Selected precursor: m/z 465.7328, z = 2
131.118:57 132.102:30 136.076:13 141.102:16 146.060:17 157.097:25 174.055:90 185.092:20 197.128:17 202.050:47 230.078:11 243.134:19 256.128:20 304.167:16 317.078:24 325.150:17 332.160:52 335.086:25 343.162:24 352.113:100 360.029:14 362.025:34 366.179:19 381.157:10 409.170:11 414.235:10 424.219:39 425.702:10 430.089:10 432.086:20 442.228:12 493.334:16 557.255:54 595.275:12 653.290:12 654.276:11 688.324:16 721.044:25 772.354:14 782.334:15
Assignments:
| m/z | ion |
|---|---|
| 132.102 | y1 +L |
| 185.092 | b2 +SP |
| 256.128 | b3 +A |
| 343.162 | b4 +S |
| 442.228 | b5 +V |
| 557.255 | b6 +D |
| 243.134 | y2-17 |
| 325.150 | b4-18 |
| 424.219 | b5-18 |
| 653.290 | b7-18 |
| 654.276 | b7-17 |
| 782.334 | b8-17 |
| 157.097 | a2 |
| 414.235 | a5 |
Putative IDs:
  SPASVDNQL: 98%
Modified residues: none
Calculated mass: 929.4454 Da
Mass error: +6.0 ppm
Share of listed intensity explained: 31%
Bond coverage: 6 of 8
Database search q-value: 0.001
Protein: Lipolysis-stimulated lipoprotein receptor (LSR, Q86X29)
Position in protein: 141-149
Order not shown by the fragments: S1-P2, N7-Q8

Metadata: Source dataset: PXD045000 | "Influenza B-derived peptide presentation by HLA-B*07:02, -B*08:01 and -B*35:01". Taxon: Homo sapiens. Take into account that no protease digestion was applied to these peptides. Acquired on Q Exactive.